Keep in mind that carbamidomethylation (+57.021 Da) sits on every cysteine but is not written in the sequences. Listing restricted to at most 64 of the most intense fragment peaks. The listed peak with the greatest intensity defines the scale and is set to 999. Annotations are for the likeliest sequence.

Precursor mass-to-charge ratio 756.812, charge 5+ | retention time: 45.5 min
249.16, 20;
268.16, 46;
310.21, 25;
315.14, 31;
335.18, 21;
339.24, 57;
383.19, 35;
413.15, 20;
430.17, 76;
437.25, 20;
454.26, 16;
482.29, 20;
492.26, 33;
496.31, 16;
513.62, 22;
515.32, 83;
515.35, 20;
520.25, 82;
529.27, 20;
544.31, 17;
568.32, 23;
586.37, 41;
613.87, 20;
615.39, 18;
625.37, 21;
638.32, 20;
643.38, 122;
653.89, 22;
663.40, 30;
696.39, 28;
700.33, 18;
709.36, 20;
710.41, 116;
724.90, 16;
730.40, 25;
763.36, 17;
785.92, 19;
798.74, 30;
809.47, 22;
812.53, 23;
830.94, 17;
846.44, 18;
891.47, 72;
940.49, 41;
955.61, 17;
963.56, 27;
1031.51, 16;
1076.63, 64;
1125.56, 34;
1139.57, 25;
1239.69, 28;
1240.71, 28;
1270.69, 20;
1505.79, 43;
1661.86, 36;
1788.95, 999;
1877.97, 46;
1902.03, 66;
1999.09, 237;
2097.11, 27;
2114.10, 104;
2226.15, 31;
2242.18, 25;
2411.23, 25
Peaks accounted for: y5 at 515.35; y8++ +DKD at 437.25; y16++ at 846.44; y17 +P at 1788.95; y18 +I at 1902.03; y19 +P at 1999.09; y20 +D at 2114.10; y21 +Q at 2242.18; b5 at 544.31; b6 +V at 643.38; b11 at 1239.69; b15++ at 891.47; y20-NH3 at 2097.11; y22-NH3 at 2411.23; b6-H2O at 625.37; a2 at 249.16; internal-LGP at 268.16; internal-PLV at 310.21; internal-WQ at 315.14; internal-PAVD at 383.19; internal-WQD at 430.17; internal-PAVDH at 520.25
Proposed sequence: YLGPLVPKEELIWQDPIPAVDHPLADDKDIAALK (good, 90%)
Modifications: none
Organism: Caulobacter vibrioides
Order not fixed by the main ion series: Y1-L5, P7-L11, I12-W13, A19-D26, D27-D29, I30-K34

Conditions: The sample was prepared from Caulobacter vibrioides NA1000. The digest was prepared with trypsin. Instrument: timsTOF Pro.